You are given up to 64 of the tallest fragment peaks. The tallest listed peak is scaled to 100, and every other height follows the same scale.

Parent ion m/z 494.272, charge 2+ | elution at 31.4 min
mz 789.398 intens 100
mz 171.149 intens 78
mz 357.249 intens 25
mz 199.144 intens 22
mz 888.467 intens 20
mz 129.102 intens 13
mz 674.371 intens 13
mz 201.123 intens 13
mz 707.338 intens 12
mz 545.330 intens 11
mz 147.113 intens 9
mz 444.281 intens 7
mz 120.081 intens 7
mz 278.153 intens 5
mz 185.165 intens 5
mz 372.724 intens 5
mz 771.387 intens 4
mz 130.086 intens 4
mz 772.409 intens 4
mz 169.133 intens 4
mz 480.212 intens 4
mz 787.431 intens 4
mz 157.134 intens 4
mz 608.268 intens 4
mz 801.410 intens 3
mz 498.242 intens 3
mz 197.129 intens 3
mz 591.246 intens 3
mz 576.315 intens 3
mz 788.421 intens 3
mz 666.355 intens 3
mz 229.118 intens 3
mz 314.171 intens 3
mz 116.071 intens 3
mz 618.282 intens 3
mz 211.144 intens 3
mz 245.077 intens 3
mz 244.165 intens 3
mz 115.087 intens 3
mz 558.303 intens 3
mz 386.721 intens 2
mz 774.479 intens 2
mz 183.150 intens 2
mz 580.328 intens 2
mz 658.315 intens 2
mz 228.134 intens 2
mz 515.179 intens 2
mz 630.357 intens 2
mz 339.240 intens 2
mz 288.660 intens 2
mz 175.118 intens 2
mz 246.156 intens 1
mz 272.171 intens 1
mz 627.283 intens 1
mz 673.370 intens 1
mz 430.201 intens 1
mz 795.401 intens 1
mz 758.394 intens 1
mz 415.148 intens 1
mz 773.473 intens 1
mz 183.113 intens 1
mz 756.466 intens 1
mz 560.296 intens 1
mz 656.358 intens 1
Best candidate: VVDETSPLK
How sure: confident, 99%
PTMs: none; Molecular formula: C43H74N10O16; Calculated monoisotopic mass: 986.5284 Da; Share of listed intensity explained: 69%; From protein: ATP-sensitive inward rectifier potassium channel 10 (KCNJ10, P78508); Residues whose order the peaks leave open: P7-L8
Ion assignments: 789.398 y7 | 171.149 a2 | 357.249 y3 | 199.144 b2 | 888.467 y8 | 129.102 y1-H2O | 674.371 y6 | 545.330 y5 | 147.113 y1 | 444.281 y4 | 771.387 y7-H2O | 130.086 y1-NH3 | 314.171 b3 | 211.144 internal-PL | 245.077 internal-DE | 183.150 internal-PL-CO | 339.240 y3-H2O | 656.358 y6-H2O

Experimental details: Sample from Homo sapiens. Fragmentation = HCD.